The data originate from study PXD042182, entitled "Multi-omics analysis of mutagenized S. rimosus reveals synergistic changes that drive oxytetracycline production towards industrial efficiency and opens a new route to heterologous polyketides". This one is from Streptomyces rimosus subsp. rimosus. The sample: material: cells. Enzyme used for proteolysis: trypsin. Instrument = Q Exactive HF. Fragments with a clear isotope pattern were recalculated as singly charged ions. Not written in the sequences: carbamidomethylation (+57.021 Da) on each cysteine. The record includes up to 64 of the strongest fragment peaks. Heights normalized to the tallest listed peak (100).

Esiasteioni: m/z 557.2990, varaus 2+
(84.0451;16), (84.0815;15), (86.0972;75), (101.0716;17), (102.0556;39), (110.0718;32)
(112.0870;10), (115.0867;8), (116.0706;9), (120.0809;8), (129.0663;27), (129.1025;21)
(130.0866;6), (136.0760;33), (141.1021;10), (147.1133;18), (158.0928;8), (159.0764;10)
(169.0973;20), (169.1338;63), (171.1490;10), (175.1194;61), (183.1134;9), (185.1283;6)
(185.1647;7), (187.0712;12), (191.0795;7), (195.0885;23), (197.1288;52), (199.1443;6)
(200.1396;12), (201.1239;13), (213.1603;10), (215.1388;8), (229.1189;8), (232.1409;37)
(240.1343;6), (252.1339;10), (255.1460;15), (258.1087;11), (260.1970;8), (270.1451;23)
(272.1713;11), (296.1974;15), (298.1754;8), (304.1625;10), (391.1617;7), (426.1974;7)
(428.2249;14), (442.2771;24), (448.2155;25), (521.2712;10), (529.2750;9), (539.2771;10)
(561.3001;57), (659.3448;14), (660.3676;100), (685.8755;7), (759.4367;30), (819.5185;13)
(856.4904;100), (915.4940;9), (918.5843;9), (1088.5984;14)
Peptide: AGEPVVLTDGR (0.99)
PTMs: none
Chemical formula: C47H80N14O17
Monoisotopic mass: 1112.5826 Da
Share of listed intensity explained: 62%
Bond coverage: 8 of 10
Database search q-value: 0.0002
Protein: Ribosomal RNA small subunit methyltransferase E (rsmE, A0ABY3Z6E6)
Taxon: Streptomyces rimosus
Precursor neutral mass: 1112.583 Da
Order taken from the database: A1-G2, T8-D9
Assigned peaks: y8 (856.4904), y6 (660.3676), imm. L/I (86.0972), internal PV-CO (169.1338), y1 (175.1194), y5 (561.3001), internal PV (197.1288), imm. E (102.0556), y2 (232.1409), y7 (759.4367), b2 (129.0663), y4 (448.2155), a2 (101.0716), imm. E-H2O (84.0451), internal PVV (296.1974), internal GE (187.0712), b3 (258.1087), internal VL (213.1603), imm. R-NH3 (112.0870), internal GE-CO (159.0764), internal VV-CO (171.1490), y1-NH3 (158.0928), internal LT (215.1388), internal VL-CO (185.1647), internal VV (199.1443)